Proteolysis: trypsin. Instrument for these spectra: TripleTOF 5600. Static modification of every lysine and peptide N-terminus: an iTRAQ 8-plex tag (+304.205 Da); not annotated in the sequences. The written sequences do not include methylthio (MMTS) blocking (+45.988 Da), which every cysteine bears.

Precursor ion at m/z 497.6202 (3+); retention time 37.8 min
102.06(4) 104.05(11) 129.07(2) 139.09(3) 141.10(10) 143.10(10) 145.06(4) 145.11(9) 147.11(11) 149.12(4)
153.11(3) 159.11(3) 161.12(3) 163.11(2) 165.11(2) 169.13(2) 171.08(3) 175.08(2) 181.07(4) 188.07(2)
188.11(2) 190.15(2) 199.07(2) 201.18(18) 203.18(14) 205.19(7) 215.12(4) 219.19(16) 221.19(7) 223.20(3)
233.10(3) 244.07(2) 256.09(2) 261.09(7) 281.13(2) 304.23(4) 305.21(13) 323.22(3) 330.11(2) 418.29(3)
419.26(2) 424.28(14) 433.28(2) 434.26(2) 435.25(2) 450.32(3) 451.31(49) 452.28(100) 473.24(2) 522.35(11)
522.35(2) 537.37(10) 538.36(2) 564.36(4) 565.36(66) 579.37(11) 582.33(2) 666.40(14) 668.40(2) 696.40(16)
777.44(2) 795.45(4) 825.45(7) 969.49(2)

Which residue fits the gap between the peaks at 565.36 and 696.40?
gap=131.04; residue=methionine (M); residue mass=131.04

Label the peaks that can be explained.
internal GA = 129.07, internal ME = 261.09, whole tag = 305.21, a1 = 424.28, y1 = 451.31, b1 = 452.28, y2 = 522.35, a2 = 537.37, b2 = 565.36, y3 = 579.37, y4 = 666.40, a3 = 668.40, b3 = 696.40, y5-H2O = 777.44, y5 = 795.45, b4 = 825.45, b6 = 969.49

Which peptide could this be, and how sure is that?
FIMESGAK
Estimated probability: 99%
Next best: none in contention

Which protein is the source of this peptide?
Small ribosomal subunit protein uS3 (RPS3, P23396), residues 125 to 132.

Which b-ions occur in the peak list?
b1, b2, b3, b4 and b6.

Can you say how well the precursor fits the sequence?
We calculate m/z 497.6214, so the error is -2.4 ppm.

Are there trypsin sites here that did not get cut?
No, none.